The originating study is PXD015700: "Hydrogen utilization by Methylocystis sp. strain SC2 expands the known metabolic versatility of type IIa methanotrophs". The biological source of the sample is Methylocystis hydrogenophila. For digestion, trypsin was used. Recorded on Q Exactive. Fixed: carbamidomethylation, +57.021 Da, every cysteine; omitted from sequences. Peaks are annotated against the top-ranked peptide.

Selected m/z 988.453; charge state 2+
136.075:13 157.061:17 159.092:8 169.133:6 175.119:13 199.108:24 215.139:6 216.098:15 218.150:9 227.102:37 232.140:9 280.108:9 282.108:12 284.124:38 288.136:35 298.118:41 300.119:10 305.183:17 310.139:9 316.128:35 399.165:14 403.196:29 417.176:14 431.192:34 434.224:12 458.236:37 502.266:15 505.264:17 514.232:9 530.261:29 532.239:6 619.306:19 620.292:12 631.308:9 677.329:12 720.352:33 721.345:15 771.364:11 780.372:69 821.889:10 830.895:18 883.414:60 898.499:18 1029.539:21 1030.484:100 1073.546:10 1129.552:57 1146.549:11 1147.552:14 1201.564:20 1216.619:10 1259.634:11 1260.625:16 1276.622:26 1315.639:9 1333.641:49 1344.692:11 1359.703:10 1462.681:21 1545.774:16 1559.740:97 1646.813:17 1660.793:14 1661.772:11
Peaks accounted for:
136.075	immonium Y
159.092	immonium W
199.108	int. TP
216.098	int. TN
218.150	y2+
227.102	int. PE
284.124	int. PEG
288.136	a2+
298.118	b2-H2O+
305.183	y3+
316.128	b2+
399.165	b3-H2O+
417.176	b3+
431.192	int. PEGF
434.224	y4+
505.264	y5+
514.232	b4+
530.261	int. PEGFV
619.306	y6+
677.329	int. PEGFVF
720.352	y7+
771.364	y14-H2O++
780.372	y14++
821.889	y15-H2O++
830.895	y15++
883.414	y8+
1030.484	y9+
1129.552	y10+
1276.622	y11+
1315.639	y12-H2O+
1333.641	y12+
1462.681	y13+
1559.740	y14+
1660.793	y15+
Peptide call: EWTPEGFVFYTNAESAK
Reliability: 99%
Mods: none | Chemical formula: C92H126N20O29 | Theoretical neutral mass: 1974.9000 Da | Bond coverage: 14 of 16 | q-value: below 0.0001 | Observed mass: 1974.891 Da